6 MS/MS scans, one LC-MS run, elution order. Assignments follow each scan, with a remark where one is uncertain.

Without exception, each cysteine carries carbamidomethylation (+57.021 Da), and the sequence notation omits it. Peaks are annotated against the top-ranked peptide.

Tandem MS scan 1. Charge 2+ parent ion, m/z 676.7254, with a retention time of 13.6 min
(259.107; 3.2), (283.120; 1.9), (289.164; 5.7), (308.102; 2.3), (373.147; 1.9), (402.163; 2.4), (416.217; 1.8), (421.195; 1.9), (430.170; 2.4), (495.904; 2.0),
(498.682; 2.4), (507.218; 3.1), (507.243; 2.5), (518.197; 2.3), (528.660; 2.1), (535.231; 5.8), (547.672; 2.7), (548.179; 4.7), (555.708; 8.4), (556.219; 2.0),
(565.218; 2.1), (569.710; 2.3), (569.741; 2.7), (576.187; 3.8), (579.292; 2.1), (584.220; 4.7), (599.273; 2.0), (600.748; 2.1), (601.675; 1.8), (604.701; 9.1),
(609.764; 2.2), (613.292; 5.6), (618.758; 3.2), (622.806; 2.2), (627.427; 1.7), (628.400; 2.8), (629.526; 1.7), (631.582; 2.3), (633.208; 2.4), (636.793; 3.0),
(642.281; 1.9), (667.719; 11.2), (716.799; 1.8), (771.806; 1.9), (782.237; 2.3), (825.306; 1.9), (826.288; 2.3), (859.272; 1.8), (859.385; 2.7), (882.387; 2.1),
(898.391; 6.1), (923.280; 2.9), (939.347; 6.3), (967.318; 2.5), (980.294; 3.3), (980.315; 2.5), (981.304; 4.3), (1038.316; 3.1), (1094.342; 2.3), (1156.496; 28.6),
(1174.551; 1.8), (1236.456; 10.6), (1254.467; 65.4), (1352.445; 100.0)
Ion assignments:
mz,ion
259.107,b4
289.164,y3
373.147,b6
430.170,b7
498.682,y11-H3PO4^2+
547.672,y11^2+
555.708,y13-H3PO4^2+
576.187,y12^2+
584.220,y14-H3PO4^2+
604.701,y13^2+
633.208,y14^2+
667.719,precursor-H2O^2+
825.306,y8-H3PO4
923.280,y8
939.347,y10-H3PO4
980.294,y9
1094.342,y11
1352.445,precursor
ID: SGGGGGGGGS[Phospho]S[Phospho]WGGR, very high
PTMs: phosphorylation on S10 and phosphorylation on S11; Bond coverage: 7 of 14; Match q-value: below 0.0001; Observed mass: 1351.436 Da

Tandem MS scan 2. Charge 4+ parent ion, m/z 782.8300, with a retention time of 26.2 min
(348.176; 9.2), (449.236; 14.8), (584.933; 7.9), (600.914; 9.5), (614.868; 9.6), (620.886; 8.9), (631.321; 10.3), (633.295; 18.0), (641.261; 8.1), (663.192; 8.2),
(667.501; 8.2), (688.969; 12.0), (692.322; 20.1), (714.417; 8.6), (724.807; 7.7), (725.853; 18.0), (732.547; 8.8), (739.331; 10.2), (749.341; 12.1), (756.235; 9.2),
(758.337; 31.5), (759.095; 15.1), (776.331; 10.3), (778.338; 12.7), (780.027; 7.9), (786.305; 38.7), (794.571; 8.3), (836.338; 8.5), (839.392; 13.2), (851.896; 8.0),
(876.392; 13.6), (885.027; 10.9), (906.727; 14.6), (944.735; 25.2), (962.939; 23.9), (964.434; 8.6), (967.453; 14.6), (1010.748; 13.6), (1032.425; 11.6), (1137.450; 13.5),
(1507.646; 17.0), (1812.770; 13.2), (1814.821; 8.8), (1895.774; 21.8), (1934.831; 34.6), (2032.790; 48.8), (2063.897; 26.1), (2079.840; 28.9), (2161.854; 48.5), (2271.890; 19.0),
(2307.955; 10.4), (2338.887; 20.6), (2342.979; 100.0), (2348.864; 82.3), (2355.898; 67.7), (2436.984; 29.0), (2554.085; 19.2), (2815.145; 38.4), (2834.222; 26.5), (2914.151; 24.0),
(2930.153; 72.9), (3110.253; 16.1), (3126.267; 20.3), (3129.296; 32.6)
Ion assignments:
mz,ion
692.322,b6
714.417,y7
758.337,precursor-H3PO4^4+
778.338,precursor-H2O^4+
839.392,b7
967.453,b8
1812.770,y16-H2O
2032.790,y18
2161.854,y19
2271.890,y20-H2O
2436.984,y21
2815.145,y24
2930.153,y25
ID: VVDYSQFQESDDADEDY[Phospho]GRDSGPPTKK, moderate / VVDYSQFQES[Phospho]DDADEDYGRDSGPPTKK, very low
Localization is not certain.
Observed mass: 3127.291 Da

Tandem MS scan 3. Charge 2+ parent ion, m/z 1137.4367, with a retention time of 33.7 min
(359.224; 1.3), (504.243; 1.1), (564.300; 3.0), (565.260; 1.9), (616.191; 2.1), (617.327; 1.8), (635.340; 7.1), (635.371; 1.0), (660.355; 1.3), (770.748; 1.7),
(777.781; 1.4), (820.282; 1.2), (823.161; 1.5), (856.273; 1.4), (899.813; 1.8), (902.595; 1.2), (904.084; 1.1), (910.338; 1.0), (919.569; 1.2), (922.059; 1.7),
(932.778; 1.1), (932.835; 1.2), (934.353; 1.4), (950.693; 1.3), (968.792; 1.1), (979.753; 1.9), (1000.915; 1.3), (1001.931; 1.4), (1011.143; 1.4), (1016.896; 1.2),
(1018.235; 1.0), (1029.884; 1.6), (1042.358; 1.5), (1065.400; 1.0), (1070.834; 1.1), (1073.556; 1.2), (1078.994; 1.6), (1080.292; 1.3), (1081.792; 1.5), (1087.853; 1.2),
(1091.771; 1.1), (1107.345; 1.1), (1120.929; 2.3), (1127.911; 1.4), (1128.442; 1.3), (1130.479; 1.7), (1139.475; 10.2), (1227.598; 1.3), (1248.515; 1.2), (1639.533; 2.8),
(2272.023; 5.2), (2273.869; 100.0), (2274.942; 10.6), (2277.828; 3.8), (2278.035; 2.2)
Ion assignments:
mz,ion
564.300,b5
565.260,y5
617.327,b6-H2O
635.340,b6
1128.442,precursor-H2O^2+
1248.515,b11
1639.533,y13
2273.869,precursor
ID: LSYLSAPGSEY[Phospho]SMY[Phospho]STDSR, very low / LSYLSAPGSEY[Phospho]S[Phospho]MYSTDSR, very low
Localization is not certain.
Observed mass: 2272.859 Da

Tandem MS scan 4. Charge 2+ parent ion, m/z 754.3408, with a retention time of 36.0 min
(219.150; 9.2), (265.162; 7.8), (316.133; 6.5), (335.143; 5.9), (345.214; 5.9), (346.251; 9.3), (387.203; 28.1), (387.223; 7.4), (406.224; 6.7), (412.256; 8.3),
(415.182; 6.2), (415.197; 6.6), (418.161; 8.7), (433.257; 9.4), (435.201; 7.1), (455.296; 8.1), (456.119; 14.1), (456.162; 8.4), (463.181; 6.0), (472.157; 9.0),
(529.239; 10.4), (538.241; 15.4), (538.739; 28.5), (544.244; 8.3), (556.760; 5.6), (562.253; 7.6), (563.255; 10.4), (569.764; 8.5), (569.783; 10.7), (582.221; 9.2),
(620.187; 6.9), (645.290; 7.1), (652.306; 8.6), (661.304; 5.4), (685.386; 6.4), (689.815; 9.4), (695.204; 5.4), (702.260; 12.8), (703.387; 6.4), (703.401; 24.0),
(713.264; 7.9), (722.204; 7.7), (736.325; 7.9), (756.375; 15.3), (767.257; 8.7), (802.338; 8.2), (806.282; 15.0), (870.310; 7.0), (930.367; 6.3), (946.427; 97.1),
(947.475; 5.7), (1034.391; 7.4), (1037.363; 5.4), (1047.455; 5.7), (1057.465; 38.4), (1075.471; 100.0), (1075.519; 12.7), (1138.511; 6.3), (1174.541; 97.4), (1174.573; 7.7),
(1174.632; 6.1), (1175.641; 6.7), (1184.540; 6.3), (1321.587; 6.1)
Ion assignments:
mz,ion
316.133,b3-H2O
415.197,b4-H2O
455.296,y4-H2O
529.239,y8-H2O^2+
538.241,y8^2+
544.244,b5-H2O
562.253,b5
652.306,y10-H2O^2+
661.304,y10^2+
685.386,y6-H2O
689.815,y11^2+
703.401,y6
946.427,y7
1057.465,y8-H2O
1075.471,y8
1174.541,y9
1321.587,y10
ID: EGFVEY[Phospho]TEQVVK, very high
PTMs: phosphorylation on Y6; Bond coverage: 6 of 11; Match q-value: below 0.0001; Observed mass: 1506.667 Da

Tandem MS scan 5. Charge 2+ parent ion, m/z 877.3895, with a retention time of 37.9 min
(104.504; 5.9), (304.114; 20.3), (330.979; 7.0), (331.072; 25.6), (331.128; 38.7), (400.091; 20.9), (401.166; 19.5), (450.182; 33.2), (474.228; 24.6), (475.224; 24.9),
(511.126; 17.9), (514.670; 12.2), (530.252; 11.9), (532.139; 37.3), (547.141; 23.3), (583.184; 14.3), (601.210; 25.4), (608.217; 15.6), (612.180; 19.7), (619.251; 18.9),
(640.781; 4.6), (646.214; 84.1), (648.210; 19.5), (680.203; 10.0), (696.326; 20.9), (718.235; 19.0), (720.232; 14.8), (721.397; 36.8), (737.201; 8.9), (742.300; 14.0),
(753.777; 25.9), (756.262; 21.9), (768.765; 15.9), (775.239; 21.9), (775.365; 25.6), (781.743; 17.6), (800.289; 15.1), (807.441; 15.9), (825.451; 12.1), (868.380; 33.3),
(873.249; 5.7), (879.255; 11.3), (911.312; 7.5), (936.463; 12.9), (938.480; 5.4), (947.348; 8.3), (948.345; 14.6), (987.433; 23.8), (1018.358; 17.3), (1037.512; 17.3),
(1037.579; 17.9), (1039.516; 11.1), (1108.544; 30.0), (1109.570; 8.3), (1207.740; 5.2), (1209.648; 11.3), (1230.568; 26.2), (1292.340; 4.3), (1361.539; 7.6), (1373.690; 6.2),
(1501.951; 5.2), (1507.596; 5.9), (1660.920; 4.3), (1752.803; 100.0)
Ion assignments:
mz,ion
304.114,internal SSE
331.072,b2
400.091,b3-H2O
547.141,b4
646.214,b5
800.289,b7-H2O
868.380,precursor-H2O^2+
936.463,y8
947.348,b8
1037.512,y9
1108.544,y10
ID: Y[Phospho]SSEVATESPLDFTK, high
PTMs: phosphorylation on Y1; Bond coverage: 6 of 14; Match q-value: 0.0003; Observed mass: 1752.764 Da

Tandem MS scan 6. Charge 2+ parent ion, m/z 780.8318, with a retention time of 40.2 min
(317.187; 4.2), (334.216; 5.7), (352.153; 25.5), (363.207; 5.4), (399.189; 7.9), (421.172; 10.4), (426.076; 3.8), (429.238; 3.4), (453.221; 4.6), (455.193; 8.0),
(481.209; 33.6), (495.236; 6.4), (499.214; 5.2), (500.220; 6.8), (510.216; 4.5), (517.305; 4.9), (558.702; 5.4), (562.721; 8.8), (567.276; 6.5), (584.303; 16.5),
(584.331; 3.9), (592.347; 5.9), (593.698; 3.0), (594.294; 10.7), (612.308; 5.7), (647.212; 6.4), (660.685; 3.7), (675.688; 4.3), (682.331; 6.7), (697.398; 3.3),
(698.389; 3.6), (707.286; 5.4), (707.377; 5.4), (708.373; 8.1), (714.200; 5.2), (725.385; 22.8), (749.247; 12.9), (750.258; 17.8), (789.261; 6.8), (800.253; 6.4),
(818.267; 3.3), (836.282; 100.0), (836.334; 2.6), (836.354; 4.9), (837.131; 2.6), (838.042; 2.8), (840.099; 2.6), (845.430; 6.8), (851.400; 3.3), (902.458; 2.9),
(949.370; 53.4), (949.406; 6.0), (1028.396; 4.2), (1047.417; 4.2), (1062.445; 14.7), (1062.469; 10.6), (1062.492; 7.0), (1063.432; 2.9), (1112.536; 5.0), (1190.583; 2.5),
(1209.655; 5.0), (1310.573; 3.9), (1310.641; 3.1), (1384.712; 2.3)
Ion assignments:
mz,ion
352.153,b3
481.209,b4-H2O
499.214,b4
594.294,b5-H2O
612.308,b5
707.377,b6-H2O
725.385,b6
749.247,y5
818.267,y6-H2O
836.282,y6
949.370,y7
1062.445,y8
1310.573,y10
ID: SYTFLISSDY[Phospho]ER, very high
PTMs: phosphorylation on Y10; Bond coverage: 6 of 11; Observed mass: 1559.649 Da

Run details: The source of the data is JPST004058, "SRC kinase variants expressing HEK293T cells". organism=Homo sapiens. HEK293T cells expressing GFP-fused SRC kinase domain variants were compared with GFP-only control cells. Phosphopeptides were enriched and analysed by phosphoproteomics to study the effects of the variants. Lysate digested with EasyPep Mini kit; phosphopeptides enriched with High-Select TiO2 kit; LC-MS/MS. Digest: trypsin.